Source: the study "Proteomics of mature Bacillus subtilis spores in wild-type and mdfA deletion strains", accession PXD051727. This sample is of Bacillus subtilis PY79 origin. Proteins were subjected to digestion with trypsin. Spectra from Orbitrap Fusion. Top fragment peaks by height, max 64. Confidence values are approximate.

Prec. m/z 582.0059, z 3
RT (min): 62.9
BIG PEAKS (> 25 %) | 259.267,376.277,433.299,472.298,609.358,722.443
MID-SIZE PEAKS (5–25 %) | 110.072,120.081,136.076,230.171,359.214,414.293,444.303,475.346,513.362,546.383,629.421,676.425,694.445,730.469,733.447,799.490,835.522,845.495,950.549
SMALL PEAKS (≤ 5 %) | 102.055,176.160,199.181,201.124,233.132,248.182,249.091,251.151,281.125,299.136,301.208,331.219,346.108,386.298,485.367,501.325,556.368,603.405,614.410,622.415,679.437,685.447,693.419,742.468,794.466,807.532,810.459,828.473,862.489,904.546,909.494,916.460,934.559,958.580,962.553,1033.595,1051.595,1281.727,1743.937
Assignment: [+229.1629]-ELHLLN[+0.9840]TM[+15.9949]LGK[+229.1629] [99%]
Modified residues: a TMT 6/10/11-plex tag on the N-terminus, deamidation on N6, oxidation on M8 and a TMT 6/10/11-plex tag on K11; Molecular formula: C72[13C]8H136N16[15N]2O22S; Monoisotopic mass: 1743.0006 Da; Cleavages seen: 10 of 10; Protein match: Catabolite control protein A (ccpA, P25144); Location: 106-116; Species: Bacillus subtilis
Peak labels: immonium E = 102.055 | immonium H = 110.072 | whole tag = 230.171 | internal-TM[+15.9949] = 249.091 | internal-LH = 251.151 | a1 = 331.219 | b1 = 359.214 | y1 = 376.277 | y2 = 433.299 | a2 = 444.303 | b2 = 472.298 | y3 = 546.383 | b3 = 609.358 | y4-CH4SO = 629.421 | y4 = 693.419 | a4 = 694.445 | b4 = 722.443 | y5-CH4SO = 730.469 | y5 = 794.466 | a5 = 807.532 | b5 = 835.522 | y6-CH4SO = 845.495 | y6 = 909.494 | b6 = 950.549 | y7-CH4SO = 958.580 | b7-H2O = 1033.595 | b7 = 1051.595